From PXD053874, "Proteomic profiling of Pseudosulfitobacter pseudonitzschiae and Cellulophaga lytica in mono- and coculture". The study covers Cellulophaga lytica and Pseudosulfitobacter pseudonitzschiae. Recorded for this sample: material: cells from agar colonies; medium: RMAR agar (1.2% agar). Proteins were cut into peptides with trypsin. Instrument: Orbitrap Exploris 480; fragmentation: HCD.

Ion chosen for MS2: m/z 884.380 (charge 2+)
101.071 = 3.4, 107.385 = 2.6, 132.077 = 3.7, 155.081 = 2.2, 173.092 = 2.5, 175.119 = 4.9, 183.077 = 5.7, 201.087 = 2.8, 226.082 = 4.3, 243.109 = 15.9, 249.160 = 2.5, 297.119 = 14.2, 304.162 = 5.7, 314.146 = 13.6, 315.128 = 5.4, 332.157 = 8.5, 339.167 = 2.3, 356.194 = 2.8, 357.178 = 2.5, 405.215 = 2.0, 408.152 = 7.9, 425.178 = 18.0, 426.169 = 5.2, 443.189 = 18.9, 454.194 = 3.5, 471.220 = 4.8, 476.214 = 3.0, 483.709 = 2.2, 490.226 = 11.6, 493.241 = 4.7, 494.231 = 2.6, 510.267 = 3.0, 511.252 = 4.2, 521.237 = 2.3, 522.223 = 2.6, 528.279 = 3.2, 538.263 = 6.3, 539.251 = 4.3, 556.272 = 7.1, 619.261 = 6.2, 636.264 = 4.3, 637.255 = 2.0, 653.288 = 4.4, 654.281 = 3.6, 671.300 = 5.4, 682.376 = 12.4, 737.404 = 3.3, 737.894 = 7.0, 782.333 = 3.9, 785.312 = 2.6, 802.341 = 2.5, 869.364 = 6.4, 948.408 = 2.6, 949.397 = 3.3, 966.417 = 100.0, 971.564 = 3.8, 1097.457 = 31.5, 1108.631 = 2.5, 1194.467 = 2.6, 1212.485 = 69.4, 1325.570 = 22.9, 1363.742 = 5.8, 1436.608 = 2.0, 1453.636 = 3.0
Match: EANQIDMPSYEGEER (high)
Mods: none
Elemental formula: C72H110N20O30S
Calculated mass: 1766.7417 Da
Intensity explained: 78%
Backbone bonds with an ion: 11 of 14
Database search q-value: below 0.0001
From protein: Polyribonucleotide nucleotidyltransferase (pnp, F0RB86)
Location: 364-378
Precursor neutral mass: 1766.745 Da
Order taken from the database: E1-A2, Y10-E11, G12-E13
Labelled peaks:
ion	m/z
y1	175.119
y2	304.162
y4	490.226
y6	782.333
y7	869.364
y8	966.417
y8^2	483.709
y9	1097.457
y10	1212.485
y11	1325.570
y12	1453.636
b2	201.087
b3	315.128
b4	443.189
b5	556.272
b6	671.300
b7	802.341
y8-H2O	948.408
y8-NH3	949.397
y10-H2O	1194.467
y12-NH3	1436.608
b2-H2O	183.077
b3-H2O	297.119
b4-H2O	425.178
b5-H2O	538.263
b5-NH3	539.251
b6-H2O	653.288
b7-NH3	785.312
a2	173.092
a5	528.279
internal NQ	243.109
internal ANQ	314.146
internal NQI	356.194
internal QID	357.178
internal NQID	471.220
Q immonium	101.071